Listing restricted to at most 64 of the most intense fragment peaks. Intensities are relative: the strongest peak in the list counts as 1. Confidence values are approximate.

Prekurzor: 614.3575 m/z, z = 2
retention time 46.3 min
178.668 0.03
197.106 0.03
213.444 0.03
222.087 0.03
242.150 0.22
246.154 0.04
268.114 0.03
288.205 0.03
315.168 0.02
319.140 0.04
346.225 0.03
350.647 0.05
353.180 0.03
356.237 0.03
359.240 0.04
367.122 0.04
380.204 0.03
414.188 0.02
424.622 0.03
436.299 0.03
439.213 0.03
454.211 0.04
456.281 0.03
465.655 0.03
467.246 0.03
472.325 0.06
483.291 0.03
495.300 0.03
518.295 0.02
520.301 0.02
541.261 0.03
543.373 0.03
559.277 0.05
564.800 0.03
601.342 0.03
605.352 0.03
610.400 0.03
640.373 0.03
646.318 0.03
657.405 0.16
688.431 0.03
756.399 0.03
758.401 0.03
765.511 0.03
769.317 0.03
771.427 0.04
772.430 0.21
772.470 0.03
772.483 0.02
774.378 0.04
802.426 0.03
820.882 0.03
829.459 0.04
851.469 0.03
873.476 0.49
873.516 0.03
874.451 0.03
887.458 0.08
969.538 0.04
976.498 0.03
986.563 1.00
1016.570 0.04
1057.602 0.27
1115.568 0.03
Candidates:
  [+57.0215]-IALTDNALIAR	80%
Measured neutral mass: 1226.700 Da
Assignments:
mz,ion
986.563,y9
873.476,y8
1057.602,y10
242.150,b2
772.430,y7
657.405,y6
472.325,y4
969.538,y9-17
246.154,y2
359.240,y3
605.352,precursor-18^2+
640.373,y6-17
456.281,b4
851.469,b8-18
520.301,y10-18^2+

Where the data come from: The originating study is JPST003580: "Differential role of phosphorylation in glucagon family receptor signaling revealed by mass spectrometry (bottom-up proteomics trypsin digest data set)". The sample was sourced from Homo sapiens. Sample details: strain: FreeStyle 293-F; material: cells; treatment: glucagon (1-29); dose: 1 µM; time: 10 min. Proteolysis: trypsin.